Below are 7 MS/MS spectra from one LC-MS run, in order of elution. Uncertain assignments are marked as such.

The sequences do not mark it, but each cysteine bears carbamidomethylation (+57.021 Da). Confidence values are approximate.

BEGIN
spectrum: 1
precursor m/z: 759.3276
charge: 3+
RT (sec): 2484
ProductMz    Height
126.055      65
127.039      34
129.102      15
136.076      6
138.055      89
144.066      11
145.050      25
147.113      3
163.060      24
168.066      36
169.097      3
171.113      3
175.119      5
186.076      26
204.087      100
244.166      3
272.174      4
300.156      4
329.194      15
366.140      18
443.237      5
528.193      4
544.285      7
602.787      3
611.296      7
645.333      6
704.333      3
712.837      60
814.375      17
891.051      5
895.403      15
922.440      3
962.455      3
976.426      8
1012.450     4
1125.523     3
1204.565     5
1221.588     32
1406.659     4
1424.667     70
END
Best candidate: LGEYN(HexNAc2Hex4)TTNPGR
Posterior probability: 90%
Molecular formula: C91H146N18O49
Cleavages seen: 7 of 10
Interpreted peaks:
- 175.119: y1
- 329.194: y3
- 443.237: y4
- 544.285: y5
- 645.333: y6
- 922.440: y8
- 171.113: b2
- 300.156: b3
- 138.055: HexNAc fragment
- 144.066: HexNAc fragment
- 168.066: HexNAc-2H2O
- 186.076: HexNAc-H2O
- 204.087: HexNAc
- 366.140: HexHexNAc
- 528.193: Hex2HexNAc
- 611.296: Y0^2+
- 712.837: Y1^2+
- 814.375: Y2^2+
- 895.403: Y3^2+
- 976.426: Y4^2+
- 1221.588: Y0
- 1424.667: Y1
- 136.076: immonium Y

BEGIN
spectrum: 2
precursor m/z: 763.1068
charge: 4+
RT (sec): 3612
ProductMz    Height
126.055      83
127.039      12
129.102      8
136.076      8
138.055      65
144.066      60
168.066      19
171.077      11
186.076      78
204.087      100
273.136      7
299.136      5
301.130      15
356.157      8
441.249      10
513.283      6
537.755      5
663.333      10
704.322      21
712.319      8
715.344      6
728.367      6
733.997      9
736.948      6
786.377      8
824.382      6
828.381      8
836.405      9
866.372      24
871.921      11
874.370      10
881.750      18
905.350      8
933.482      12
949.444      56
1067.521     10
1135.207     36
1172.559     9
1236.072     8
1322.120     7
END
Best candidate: unassigned

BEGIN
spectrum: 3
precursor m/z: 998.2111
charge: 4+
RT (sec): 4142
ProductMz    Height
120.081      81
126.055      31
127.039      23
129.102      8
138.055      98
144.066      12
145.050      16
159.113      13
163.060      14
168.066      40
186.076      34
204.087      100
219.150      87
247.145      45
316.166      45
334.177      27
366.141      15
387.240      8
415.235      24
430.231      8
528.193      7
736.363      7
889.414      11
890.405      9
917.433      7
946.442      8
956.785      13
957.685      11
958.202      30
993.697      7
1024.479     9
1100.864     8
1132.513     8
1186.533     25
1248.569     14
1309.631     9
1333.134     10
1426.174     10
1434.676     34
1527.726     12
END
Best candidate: unassigned

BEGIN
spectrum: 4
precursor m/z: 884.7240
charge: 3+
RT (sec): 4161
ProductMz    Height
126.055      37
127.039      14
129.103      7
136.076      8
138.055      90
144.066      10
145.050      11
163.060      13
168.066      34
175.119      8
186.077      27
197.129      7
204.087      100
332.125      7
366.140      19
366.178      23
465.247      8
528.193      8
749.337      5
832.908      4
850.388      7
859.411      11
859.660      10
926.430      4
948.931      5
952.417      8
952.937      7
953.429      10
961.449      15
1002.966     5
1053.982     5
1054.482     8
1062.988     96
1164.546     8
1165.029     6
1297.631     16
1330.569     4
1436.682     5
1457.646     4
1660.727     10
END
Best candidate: DLHVGSSVN(HexNAc2Hex2)YTCQAQSR
Posterior probability: 90%
Molecular formula: C106H170N28O49S
Cleavages seen: 6 of 16
Interpreted peaks:
- 175.119: y1
- 749.337: y6
- 850.388: y7
- 1457.646: y13
- 366.178: b3
- 465.247: b4
- 1660.727: b15
- 138.055: HexNAc fragment
- 144.066: HexNAc fragment
- 168.066: HexNAc-2H2O
- 186.077: HexNAc-H2O
- 204.087: HexNAc
- 366.140: HexHexNAc
- 528.193: Hex2HexNAc
- 961.449: Y0^2+
- 1062.988: Y1^2+
- 136.076: immonium Y

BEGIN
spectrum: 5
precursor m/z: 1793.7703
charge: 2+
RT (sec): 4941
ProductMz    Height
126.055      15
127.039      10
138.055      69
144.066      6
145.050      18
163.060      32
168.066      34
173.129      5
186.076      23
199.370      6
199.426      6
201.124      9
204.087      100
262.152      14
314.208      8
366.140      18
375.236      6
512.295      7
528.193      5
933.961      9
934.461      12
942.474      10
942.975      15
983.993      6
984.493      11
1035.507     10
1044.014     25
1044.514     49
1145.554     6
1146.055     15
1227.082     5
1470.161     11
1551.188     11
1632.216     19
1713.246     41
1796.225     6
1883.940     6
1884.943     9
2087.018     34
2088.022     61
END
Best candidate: TVIVDNNTWNNTHISR + an N-glycan of composition HexNAc2Hex8 (+1702.581 Da) (site open)
Posterior probability: 90%
Interpreted peaks:
- 262.152: y2
- 375.236: y3
- 512.295: y4
- 201.124: b2
- 314.208: b3
- 173.129: a2
- 138.055: HexNAc fragment
- 144.066: HexNAc fragment
- 168.066: HexNAc-2H2O
- 186.076: HexNAc-H2O
- 204.087: HexNAc
- 366.140: HexHexNAc
- 528.193: Hex2HexNAc
- 942.474: Y0^2+
- 1044.014: Y1^2+
- 1145.554: Y2^2+
- 1883.940: Y0
- 2087.018: Y1
- 942.975: Y0^2+ isotope
- 1044.514: Y1^2+ isotope
- 1146.055: Y2^2+ isotope
- 1884.943: Y0 isotope
- 2088.022: Y1 isotope

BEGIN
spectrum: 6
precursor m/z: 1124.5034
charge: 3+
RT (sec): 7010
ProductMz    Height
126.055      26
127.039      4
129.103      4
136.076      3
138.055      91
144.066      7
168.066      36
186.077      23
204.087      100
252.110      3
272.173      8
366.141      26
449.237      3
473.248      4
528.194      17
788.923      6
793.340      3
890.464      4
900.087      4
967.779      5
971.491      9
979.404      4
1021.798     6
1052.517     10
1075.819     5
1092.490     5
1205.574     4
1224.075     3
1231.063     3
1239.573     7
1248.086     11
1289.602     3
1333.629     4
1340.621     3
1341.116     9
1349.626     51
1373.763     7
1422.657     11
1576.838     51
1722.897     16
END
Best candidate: NHHEQFGELLQQLNDN(HexNAc2Hex2Fuc1)ETNSK
Posterior probability: 90%
Molecular formula: C138H215N35O63
Cleavages seen: 7 of 20
Interpreted peaks:
- 449.237: y4
- 252.110: b2
- 793.340: b6
- 979.404: b8
- 1092.490: b9
- 1205.574: b10
- 1333.629: b11
- 129.103: y1-18
- 138.055: HexNAc fragment
- 144.066: HexNAc fragment
- 168.066: HexNAc-2H2O
- 186.077: HexNAc-H2O
- 204.087: HexNAc
- 366.141: HexHexNAc
- 528.194: Hex2HexNAc
- 900.087: Y1^3+
- 967.779: Y2^3+
- 1021.798: Y3^3+
- 1075.819: Y4^3+
- 1248.086: Y0^2+
- 1349.626: Y1^2+
- 1422.657: Y1+Fuc^2+

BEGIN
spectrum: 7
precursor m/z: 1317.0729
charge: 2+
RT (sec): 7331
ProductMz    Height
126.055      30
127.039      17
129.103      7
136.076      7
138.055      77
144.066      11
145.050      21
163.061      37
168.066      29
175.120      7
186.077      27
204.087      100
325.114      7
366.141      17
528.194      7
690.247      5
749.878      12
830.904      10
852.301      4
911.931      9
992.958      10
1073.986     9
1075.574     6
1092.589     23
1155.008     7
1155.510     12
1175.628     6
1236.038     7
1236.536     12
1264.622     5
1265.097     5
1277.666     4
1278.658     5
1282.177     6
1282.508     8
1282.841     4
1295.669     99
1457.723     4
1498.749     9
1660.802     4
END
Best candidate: no reliable match

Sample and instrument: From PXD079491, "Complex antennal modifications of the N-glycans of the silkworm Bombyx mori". The sample was prepared from Bombyx mori. Silkworm proteins, HILIC-enriched and trypsin-digested in solution (or gel bands in-gel digested), run on an Ultimate 3000 nano-HPLC with PepMap precolumn and a Q Exactive HF by LC-MS/MS. For digestion, trypsin was used. Which instrument and fragmentation? Q Exactive HF and HCD.